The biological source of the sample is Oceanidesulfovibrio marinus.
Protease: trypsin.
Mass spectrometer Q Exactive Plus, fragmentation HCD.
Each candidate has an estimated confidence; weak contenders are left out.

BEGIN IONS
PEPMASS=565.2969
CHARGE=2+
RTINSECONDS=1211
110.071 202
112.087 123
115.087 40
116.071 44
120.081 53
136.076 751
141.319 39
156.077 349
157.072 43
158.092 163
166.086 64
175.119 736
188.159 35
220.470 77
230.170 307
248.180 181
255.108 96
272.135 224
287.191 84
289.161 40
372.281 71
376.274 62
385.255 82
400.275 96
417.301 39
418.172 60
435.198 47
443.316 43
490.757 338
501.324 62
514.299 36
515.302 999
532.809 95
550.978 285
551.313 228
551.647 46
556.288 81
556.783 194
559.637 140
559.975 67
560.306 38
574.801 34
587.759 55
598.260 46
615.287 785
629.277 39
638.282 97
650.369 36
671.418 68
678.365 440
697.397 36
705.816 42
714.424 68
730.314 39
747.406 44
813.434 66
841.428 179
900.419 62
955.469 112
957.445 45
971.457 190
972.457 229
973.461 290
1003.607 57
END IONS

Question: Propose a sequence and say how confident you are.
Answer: [TMT6plex]-GLDYYNR [secure]

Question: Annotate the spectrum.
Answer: 112.087 [immonium R-NH3], 136.076 [immonium Y], 158.092 [y1-NH3], 175.119 [y1], 230.170 [cleaved tag], 272.135 [y2-NH3], 287.191 [b1], 289.161 [y2], 372.281 [a2], 400.275 [b2], 435.198 [y3-NH3], 515.302 [b3], 556.288 [parent-H2O++], 556.783 [parent-NH3++], 598.260 [y4-NH3], 615.287 [y4], 650.369 [a4], 678.365 [b4], 730.314 [y5], 813.434 [a5], 841.428 [b5], 955.469 [b6]